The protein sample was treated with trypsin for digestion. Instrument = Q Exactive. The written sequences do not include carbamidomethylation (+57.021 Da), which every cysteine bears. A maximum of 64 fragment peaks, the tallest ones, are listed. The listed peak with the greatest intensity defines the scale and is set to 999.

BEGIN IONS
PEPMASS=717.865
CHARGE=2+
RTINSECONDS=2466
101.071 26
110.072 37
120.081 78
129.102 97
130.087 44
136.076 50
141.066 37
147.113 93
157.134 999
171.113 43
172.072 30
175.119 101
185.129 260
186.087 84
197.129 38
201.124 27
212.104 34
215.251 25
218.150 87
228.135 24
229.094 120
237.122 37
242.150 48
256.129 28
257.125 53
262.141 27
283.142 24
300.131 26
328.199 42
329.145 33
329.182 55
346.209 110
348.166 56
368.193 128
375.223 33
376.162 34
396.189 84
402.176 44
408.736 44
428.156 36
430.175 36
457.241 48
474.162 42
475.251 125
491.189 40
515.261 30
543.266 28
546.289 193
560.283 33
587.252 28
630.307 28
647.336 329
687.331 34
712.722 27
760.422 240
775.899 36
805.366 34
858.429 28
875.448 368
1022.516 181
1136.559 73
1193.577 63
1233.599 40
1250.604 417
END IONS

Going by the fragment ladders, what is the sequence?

The 2+ precursor at m/z 717.865 corresponds to a neutral mass of 1433.715 Da.

y series, read from the C-terminus, beginning at water plus a proton (19.018):
y1 147.113: +128.095 = K
y2 218.150: +71.037 = A
y3 346.209: +128.059 = Q
y4 475.251: +129.042 = E
y5 546.289: +71.038 = A
y6 647.336: +101.047 = T
y7 760.422: +113.086 = L/I
y8 875.448: +115.026 = D
y9 1022.516: +147.068 = F
y10 1136.559: +114.043 = N
y11 1193.577: +57.018 = G
y12 1250.604: +57.027 = G
Subtracting the last y ion from MH+: 184.12 = a gap that fits A + L/I (order open)

b series, N-terminal residue first, counted from a proton (1.007):
b2 185.129: +184.122 = a gap that fits A + L/I (order open)
b3 242.150: +57.021 = G
b ion 560.283: +318.133 = residues left unassigned

Putting the steps together: {184.122}GGNFDLTAEQAK. This is not a full sequence. L = Leu or Ile.

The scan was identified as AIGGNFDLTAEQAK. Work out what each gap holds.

184.122 Da is AI, whose residues add up to 184.121.
The peptide's calculated mass is 1433.715 Da.

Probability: 0.99
Annotated peaks:
101.071: imm Q
120.081: imm F
129.102: y1-H2O
130.087: y1-NH3
147.113: y1
157.134: a2
171.113: internal IG
172.072: internal GN
185.129: b2
201.124: y2-NH3
218.150: y2
228.135: internal IGG
229.094: internal GGN
242.150: b3
328.199: y3-H2O
329.145: internal AEQ
329.182: y3-NH3
346.209: y3
376.162: internal GGNF
396.189: b5-NH3
457.241: y4-H2O
475.251: y4
546.289: y5
560.283: b6
630.307: y6-NH3
647.336: y6
760.422: y7
858.429: y8-NH3
875.448: y8
1022.516: y9
1136.559: y10
1193.577: y11
1250.604: y12